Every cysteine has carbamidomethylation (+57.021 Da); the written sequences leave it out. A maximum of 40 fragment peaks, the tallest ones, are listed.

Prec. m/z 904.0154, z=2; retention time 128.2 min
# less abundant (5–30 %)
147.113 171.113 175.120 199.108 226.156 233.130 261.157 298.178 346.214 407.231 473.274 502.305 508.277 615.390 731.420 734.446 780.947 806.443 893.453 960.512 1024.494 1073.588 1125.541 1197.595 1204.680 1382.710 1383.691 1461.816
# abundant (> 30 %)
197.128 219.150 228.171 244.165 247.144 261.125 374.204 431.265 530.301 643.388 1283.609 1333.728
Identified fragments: 147.11 (y1), 244.17 (y2), 407.23 (y3), 508.28 (y4), 734.45 (y6), 1204.68 (y10), 1333.73 (y11), 1461.82 (y12), 731.42 (y12++), 780.95 (y13++), 247.14 (b2), 346.21 (b3), 960.51 (b8), 1073.59 (b9), 226.16 (y2-H2O), 219.15 (a2), 228.17 (int(VK)), 233.13 (int(YP-CO)), 261.13 (int(YP))
Best match: FVVKEEDLILLTYPK, probability 85%; alternatively FVVKEEDLIILTYPK, probability 15%
Precursor mass error: -0.9 ppm; Explained intensity: 52%; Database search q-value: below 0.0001; Measured neutral mass: 1806.016 Da; Order not shown by the fragments: F1-V2, E6-L8

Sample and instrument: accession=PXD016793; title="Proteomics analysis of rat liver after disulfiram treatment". The sample was taken from Rattus norvegicus. Conditions of this sample: strain: Sprague-Dawley; material: liver; treatment: disulfiram; dose: 100 mg/kg body weight; medium: standard diet; time: 12 weeks. Protein cleavage by trypsin. Run on Q Exactive, fragmented with HCD.